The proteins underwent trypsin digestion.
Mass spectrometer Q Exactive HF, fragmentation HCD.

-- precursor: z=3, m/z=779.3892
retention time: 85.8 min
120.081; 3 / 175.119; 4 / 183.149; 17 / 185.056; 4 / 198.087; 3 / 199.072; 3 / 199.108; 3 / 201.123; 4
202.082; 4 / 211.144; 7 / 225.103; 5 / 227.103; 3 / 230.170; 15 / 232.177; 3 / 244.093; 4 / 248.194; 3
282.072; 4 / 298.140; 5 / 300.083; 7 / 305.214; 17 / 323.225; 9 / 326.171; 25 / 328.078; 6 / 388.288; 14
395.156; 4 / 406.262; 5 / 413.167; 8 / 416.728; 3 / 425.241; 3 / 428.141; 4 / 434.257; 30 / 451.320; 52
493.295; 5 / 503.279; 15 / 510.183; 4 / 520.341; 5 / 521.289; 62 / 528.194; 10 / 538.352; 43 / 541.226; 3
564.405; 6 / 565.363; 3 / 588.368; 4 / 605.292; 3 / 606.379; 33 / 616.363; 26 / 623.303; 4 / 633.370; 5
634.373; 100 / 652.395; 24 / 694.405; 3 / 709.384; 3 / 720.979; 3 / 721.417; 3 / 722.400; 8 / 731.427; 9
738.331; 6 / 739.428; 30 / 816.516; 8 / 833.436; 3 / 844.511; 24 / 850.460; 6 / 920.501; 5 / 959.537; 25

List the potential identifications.
1. (tmtpro)-ESLPLDLS(ph)DDQSNSK(tmtpro), 99%

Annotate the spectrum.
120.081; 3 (?) / 175.119; 4 (?) / 183.149; 17 (LP-28 internal) / 185.056; 4 (?) / 198.087; 3 (?) / 199.072; 3 (?) / 199.108; 3 (?) / 201.123; 4 (SL internal)
202.082; 4 (SN internal) / 211.144; 7 (LP internal) / 225.103; 5 (?) / 227.103; 3 (?) / 230.170; 15 (?) / 232.177; 3 (?) / 244.093; 4 (DQ internal) / 248.194; 3 (?)
282.072; 4 (?) / 298.140; 5 (?) / 300.083; 7 (?) / 305.214; 17 (intact tag) / 323.225; 9 (?) / 326.171; 25 (PLD internal) / 328.078; 6 (?) / 388.288; 14 (?)
395.156; 4 (?) / 406.262; 5 (a1) / 413.167; 8 (?) / 416.728; 3 (?) / 425.241; 3 (y5-18(2+)) / 428.141; 4 (?) / 434.257; 30 (b1) / 451.320; 52 (y1)
493.295; 5 (a2) / 503.279; 15 (b2-18) / 510.183; 4 (?) / 520.341; 5 (y2-18) / 521.289; 62 (b2) / 528.194; 10 (?) / 538.352; 43 (y2) / 541.226; 3 (?)
564.405; 6 (?) / 565.363; 3 (?) / 588.368; 4 (?) / 605.292; 3 (?) / 606.379; 33 (a3) / 616.363; 26 (b3-18) / 623.303; 4 (?) / 633.370; 5 (?)
634.373; 100 (b3) / 652.395; 24 (y3) / 694.405; 3 (?) / 709.384; 3 (?) / 720.979; 3 (?) / 721.417; 3 (y4-18) / 722.400; 8 (y4-17) / 731.427; 9 (b4)
738.331; 6 (?) / 739.428; 30 (y4) / 816.516; 8 (a5) / 833.436; 3 (?) / 844.511; 24 (b5) / 850.460; 6 (y5-17) / 920.501; 5 (?) / 959.537; 25 (b6)

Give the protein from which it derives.
Nuclear valosin-containing protein-like (Nvl, Q9DBY8), residues 183 to 197.

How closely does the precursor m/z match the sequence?
Calculated m/z 779.3887 implies an error of +0.7 ppm.

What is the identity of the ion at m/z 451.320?
The peak at m/z 451.320 belongs to y1, i.e. the last residue (K), charge 1+.

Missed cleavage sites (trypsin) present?
No missed sites.